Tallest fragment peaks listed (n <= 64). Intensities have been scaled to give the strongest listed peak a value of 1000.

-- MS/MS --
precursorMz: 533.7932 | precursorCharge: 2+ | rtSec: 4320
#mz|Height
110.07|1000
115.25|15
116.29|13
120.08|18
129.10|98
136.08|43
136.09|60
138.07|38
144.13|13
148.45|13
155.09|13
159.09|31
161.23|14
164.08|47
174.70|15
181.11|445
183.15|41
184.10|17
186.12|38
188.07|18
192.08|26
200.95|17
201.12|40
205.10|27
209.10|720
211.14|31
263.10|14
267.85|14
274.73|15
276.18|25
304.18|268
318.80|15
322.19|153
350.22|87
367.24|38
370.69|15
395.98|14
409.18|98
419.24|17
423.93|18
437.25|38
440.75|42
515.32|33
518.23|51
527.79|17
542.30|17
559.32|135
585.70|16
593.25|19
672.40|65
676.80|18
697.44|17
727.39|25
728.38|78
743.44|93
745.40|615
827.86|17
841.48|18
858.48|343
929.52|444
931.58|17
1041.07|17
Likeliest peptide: HAIPLRSSW
P(correct): 99%
Elemental formula: C49H75N15O12
Error: -0.1 ppm
Bond coverage: 5 of 8
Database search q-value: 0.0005
Precursor neutral mass: 1065.572 Da
Fragment annotation:
| m/z | ion |
|---|---|
| 110.07 | Imm-H |
| 159.09 | Imm-W |
| 181.11 | a2 |
| 183.15 | int. IP-CO |
| 205.10 | y1 |
| 209.10 | b2 |
| 211.14 | int. IP |
| 304.18 | b3-H2O |
| 322.19 | b3 |
| 367.24 | int. PLR |
| 419.24 | b4 |
| 518.23 | y4-NH3 |
| 727.39 | y6-H2O |
| 728.38 | y6-NH3 |
| 745.40 | y6 |
| 858.48 | y7 |
| 929.52 | y8 |

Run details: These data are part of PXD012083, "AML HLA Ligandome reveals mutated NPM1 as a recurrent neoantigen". Biological source: Homo sapiens. Sample details: material: peripheral blood mononuclear cells; clinical group: acute myeloid leukemia; extract: HLA-bound peptides (immunoprecipitation). Undigested sample; no protease applied. The spectra were recorded with HCD fragmentation.